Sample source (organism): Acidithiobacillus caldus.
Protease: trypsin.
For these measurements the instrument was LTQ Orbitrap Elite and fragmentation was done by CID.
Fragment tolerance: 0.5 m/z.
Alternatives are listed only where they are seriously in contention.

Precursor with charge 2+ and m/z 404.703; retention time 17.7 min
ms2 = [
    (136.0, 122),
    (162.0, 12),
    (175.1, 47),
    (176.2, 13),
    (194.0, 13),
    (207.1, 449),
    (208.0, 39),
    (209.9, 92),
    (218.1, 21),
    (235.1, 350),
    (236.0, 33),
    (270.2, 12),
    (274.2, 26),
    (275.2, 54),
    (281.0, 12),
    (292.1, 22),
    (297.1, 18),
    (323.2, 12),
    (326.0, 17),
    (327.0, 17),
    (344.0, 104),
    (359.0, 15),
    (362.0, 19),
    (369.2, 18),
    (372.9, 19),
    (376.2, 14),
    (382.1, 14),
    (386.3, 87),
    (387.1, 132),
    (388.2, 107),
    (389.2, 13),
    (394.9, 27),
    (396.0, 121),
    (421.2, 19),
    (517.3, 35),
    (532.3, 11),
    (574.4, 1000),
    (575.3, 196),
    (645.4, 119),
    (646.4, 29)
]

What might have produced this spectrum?
1. YAGENVR, 99%

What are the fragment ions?
- y1, 175.1
- a2, 207.1
- b2-NH3, 218.1
- b2, 235.1
- b3-NH3, 275.2
- b3, 292.1
- precursor-H2O 2+, 396.0
- y4, 517.3
- y5, 574.4
- y5 isotope, 575.3
- y6, 645.4
- y6 isotope, 646.4

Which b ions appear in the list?
b2 and b3.

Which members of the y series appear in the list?
y1, y4, y5 and y6.

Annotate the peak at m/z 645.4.
The peak at m/z 645.4 is the ion y6, which here means the last 6 residues (AGENVR), charge 1+.

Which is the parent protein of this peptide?
Large ribosomal subunit protein uL6 (rplF, A0A1E7YQT8), residues 161 to 167.